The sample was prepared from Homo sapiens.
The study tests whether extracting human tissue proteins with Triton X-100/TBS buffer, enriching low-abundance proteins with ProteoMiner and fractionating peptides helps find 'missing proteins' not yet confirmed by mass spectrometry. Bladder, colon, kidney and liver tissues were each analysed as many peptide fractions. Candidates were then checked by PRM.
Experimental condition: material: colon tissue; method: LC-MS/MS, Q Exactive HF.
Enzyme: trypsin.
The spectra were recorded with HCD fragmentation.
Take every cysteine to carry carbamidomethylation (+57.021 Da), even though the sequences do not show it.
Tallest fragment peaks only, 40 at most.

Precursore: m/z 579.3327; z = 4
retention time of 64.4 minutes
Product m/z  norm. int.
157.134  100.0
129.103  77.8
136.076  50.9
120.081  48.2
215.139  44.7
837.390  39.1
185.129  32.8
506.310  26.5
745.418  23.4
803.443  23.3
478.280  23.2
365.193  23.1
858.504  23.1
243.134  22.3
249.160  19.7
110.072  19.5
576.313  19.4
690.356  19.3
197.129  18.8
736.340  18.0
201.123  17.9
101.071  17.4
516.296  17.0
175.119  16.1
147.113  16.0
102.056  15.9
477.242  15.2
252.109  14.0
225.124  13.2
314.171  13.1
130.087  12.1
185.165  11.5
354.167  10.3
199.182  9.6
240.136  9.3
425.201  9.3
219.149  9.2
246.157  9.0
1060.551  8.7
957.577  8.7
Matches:
1. AIELEAIKPTYQVLNVQEKK (90%)
PTMs: none | Elemental formula: C105H176N26O32 | Error: +3.1 ppm | Bonds covered: 6 of 19 | From protein: Nostrin (NOSTRIN, Q8IVI9) | Location: 92-111 | Measured neutral mass: 2313.302 Da | Order taken from the database: A1-I2, L4-Q12, N15-K19
Fragment assignments: 147.113: y1 +K, 745.418: y6, 858.504: y7 +L, 957.577: y8 +V, 185.129: b2 +AI, 314.171: b3 +E, 129.103: y1-H2O, 130.087: y1-NH3, 157.134: a2, 101.071: imm(Q), 102.056: imm(E), 136.076: imm(Y)